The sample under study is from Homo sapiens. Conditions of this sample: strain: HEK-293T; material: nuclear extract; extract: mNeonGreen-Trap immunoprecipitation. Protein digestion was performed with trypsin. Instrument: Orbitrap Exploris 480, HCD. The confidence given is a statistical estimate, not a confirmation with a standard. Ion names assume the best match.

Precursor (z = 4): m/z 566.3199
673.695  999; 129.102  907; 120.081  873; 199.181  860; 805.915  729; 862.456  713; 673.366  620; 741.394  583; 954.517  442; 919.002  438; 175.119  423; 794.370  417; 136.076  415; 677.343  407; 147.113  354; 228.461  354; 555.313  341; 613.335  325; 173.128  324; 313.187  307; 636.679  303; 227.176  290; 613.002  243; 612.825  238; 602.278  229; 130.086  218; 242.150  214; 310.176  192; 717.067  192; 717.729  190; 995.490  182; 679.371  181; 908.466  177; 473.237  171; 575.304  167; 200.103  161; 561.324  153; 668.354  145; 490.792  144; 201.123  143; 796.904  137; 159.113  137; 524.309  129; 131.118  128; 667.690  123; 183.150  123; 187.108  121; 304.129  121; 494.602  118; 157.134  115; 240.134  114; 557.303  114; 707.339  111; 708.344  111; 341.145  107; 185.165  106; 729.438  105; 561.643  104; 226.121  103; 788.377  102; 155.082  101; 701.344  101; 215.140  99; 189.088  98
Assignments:
175.119: y1
490.792: y8++
555.313: y9++
612.825: y10++
677.343: y11++
741.394: y12++
494.602: y12+++
805.915: y13++
862.456: y14++
575.304: y14+++
919.002: y15++
613.002: y15+++
954.517: y16++
636.679: y16+++
679.371: y17+++
717.067: y18+++
227.176: b2
796.904: y13-H2O++
199.181: a2
200.103: internal QA
242.150: internal LQ
313.187: internal LQA
613.335: y15+++ 13C
Shortlist:
1) ILQALLEKEDESQRLHLAR	99%
Modified residues: none
Chemical formula: C98H168N30O31
Bonds covered: 12 of 18
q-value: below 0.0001
Measured neutral mass: 2261.250 Da
Order taken from the database: S12-A18
Probable co-eluting peptide: SEKEQVSISSFYYK, charge 3, m/z 565.61; its peaks: y1 147.113, y2 310.176, y3 473.237, b5 602.278, b6 701.344, y5 707.339, b7 788.377, y6 794.370